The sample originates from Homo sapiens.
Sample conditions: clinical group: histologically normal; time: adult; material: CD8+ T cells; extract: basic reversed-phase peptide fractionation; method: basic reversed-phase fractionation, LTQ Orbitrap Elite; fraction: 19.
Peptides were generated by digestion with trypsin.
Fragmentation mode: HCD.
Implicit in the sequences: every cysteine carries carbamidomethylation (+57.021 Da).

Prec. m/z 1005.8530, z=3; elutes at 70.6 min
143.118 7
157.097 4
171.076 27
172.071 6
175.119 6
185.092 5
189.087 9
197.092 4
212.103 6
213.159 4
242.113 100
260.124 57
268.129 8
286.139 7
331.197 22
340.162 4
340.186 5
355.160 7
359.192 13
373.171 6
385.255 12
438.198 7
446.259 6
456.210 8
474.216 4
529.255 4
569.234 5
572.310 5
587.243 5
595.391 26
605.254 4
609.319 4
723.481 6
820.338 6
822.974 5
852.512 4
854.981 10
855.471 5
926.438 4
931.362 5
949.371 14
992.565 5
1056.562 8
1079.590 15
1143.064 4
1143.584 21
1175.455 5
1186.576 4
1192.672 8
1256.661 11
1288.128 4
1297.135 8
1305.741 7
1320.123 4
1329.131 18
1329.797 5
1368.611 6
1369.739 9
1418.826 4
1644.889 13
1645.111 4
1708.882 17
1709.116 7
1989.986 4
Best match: TSAVPSTSTMSQEPELLISGM[+15.9949]EKPLPLR (highly likely)
Molecular formula: C129H219N33O45S2
Calculated monoisotopic mass: 3014.5304 Da
Bond coverage: 9 of 27
Protein: Stimulator of interferon genes protein (STING1, Q86WV6)
Protein positions: 348-375
Protein's organism: Homo sapiens
Stretches of unproven order: T1-S2, P5-E13, P14-I18, S19-E22, P24-L25, P26-L27
Peak assignments:
143.118 7 unknown
157.097 4 internal-PS-CO
171.076 27 b2-H2O
172.071 6 unknown
175.119 6 y1
185.092 5 internal-PS
189.087 9 b2
197.092 4 unknown
212.103 6 unknown
213.159 4 unknown
242.113 100 b3-H2O
260.124 57 b3
268.129 8 internal-PST-H2O
286.139 7 internal-PST
331.197 22 a4
340.162 4 unknown
340.186 5 internal-PEL
355.160 7 internal-QEP
359.192 13 b4
373.171 6 internal-PSTS
385.255 12 y3
438.198 7 unknown
446.259 6 unknown
456.210 8 unknown
474.216 4 internal-PSTST
529.255 4 unknown
569.234 5 unknown
572.310 5 y10²⁺
587.243 5 unknown
595.391 26 y5
605.254 4 unknown
609.319 4 unknown
723.481 6 y6
820.338 6 unknown
822.974 5 unknown
852.512 4 unknown
854.981 10 y15²⁺
855.471 5 unknown
926.438 4 unknown
931.362 5 unknown
949.371 14 unknown
992.565 5 unknown
1056.562 8 unknown
1079.590 15 unknown
1143.064 4 unknown
1143.584 21 unknown
1175.455 5 unknown
1186.576 4 unknown
1192.672 8 unknown
1256.661 11 unknown
1288.128 4 unknown
1297.135 8 unknown
1305.741 7 unknown
1320.123 4 unknown
1329.131 18 unknown
1329.797 5 unknown
1368.611 6 unknown
1369.739 9 unknown
1418.826 4 unknown
1644.889 13 unknown
1645.111 4 unknown
1708.882 17 unknown
1709.116 7 unknown
1989.986 4 unknown